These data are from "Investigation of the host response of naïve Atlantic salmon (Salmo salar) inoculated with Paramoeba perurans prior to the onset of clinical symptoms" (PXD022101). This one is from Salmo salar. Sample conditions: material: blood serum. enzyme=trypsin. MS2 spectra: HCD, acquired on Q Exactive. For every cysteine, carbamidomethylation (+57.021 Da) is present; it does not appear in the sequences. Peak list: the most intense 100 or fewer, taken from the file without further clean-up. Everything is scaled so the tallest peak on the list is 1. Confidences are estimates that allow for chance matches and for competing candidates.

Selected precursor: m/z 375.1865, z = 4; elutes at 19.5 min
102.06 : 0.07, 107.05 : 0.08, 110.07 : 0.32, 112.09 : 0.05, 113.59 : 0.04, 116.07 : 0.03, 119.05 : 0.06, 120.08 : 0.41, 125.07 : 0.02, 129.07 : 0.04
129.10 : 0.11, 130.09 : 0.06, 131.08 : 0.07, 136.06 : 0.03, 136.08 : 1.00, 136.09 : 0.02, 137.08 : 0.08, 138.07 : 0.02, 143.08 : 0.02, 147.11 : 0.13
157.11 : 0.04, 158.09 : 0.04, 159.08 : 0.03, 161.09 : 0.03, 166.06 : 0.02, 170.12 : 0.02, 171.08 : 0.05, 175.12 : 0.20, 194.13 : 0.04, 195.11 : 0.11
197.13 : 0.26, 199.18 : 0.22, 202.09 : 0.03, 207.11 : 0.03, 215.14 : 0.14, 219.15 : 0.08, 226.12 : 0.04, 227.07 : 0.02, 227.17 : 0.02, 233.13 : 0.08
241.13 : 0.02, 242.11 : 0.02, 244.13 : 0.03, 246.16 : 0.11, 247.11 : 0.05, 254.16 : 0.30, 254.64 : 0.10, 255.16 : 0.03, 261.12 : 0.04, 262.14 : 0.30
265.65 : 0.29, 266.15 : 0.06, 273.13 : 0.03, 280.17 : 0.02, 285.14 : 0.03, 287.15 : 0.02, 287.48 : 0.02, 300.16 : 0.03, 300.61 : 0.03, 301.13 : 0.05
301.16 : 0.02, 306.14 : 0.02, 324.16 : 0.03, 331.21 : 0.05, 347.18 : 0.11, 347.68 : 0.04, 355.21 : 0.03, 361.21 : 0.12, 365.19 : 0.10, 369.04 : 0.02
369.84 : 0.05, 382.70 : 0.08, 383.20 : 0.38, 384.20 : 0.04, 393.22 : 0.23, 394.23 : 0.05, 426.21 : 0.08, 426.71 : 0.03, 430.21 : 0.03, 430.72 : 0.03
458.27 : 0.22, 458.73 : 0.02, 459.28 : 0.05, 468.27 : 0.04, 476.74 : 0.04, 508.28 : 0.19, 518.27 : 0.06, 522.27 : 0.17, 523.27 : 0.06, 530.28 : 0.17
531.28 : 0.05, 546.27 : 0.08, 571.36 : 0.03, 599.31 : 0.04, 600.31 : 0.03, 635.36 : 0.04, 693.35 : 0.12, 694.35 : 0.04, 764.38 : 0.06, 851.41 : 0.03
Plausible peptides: {"RPEYTSAYHFAR": "99%"}
Modifications: none; Elemental formula: C68H96N20O19; Calculated mass: 1496.7161 Da; Precursor error: +0.6 ppm; Share of listed intensity explained: 56%; Cleavages seen: 10 of 11; Order taken from the database: R1-P2
Interpreted peaks: E immonium = 102.06, H immonium = 110.07, R-NH3 immonium = 112.09, F immonium = 120.08, SA-CO internal = 131.08, Y immonium = 136.08, Y immonium isotope = 137.08, y1-H2O = 157.11, y1-NH3 = 158.09, SA internal = 159.08, y1 = 175.12, y2 = 246.16, b2 = 254.16, b2 isotope = 255.16, y4^2 = 265.65, y4^2 isotope = 266.15, YH-CO internal = 273.13, HF internal = 285.14, YH internal = 301.13, y5^2 = 347.18, y5^2 isotope = 347.68, a3 = 355.21, b3-H2O = 365.19, y6^2 = 382.70, b3 = 383.20, b3 isotope = 384.20, y3 = 393.22, y3 isotope = 394.23, y7^2 = 426.21, y7^2 isotope = 426.71, y8^2 = 476.74, a4 = 518.27, y4 = 530.28, b4 = 546.27, y5 = 693.35, y5 isotope = 694.35, y6 = 764.38, y7 = 851.41